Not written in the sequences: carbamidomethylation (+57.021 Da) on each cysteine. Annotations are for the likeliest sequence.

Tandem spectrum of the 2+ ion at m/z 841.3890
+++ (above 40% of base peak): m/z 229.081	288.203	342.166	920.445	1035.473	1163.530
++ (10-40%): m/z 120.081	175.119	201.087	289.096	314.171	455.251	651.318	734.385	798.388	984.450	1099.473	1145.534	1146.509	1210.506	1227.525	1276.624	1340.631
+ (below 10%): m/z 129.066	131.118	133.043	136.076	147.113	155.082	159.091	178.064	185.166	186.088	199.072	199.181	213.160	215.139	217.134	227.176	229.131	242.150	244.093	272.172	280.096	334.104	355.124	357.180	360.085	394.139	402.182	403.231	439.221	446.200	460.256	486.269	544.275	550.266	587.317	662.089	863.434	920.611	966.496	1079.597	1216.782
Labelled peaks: {"175.119": "y(1) +R", "288.203": "y(2) +L", "403.231": "y(3) +D", "550.266": "y(4) +M[+15.9949]", "651.318": "y(5) +T", "798.388": "y(6) +F", "984.450": "y(8) +GE", "1099.473": "y(9) +D", "1227.525": "y(10) +Q", "1340.631": "y(11) +L", "229.081": "b(2) +[+26.0157]-DS", "342.166": "b(3) +L", "455.251": "b(4) +L", "486.269": "y(4)-CH4SO", "587.317": "y(5)-CH4SO", "734.385": "y(6)-CH4SO", "920.445": "y(8)-CH4SO", "1035.473": "y(9)-CH4SO", "1163.530": "y(10)-CH4SO", "1210.506": "y(10)-NH3", "1276.624": "y(11)-CH4SO", "201.087": "a(2)", "314.171": "a(3)", "199.181": "LL-CO internal", "227.176": "LL internal", "242.150": "LQ internal", "244.093": "QD internal", "357.180": "LQD internal", "120.081": "immonium F"}
Peptide call: [+26.0157]-DSLLQDGEFTM[+15.9949]DLR, 90%
Monoisotopic mass: 1680.7665 Da
Intensity explained: 78%
From protein: Profilin (PFN1, A0A8C0PGH0)
Species: Canis lupus

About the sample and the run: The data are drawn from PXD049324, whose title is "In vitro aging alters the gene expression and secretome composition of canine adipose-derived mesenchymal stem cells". The sample derives from Canis lupus familiaris. The sample: strain: adipose-derived mesenchymal stem cells; material: secretome (conditioned culture medium); health: healthy donor; medium: serum-free DMEM low glucose, 48 h; extract: TCA/deoxycholate protein precipitation, trypsin digest. Digestion of the proteins employed trypsin. The data come from Q Exactive Plus.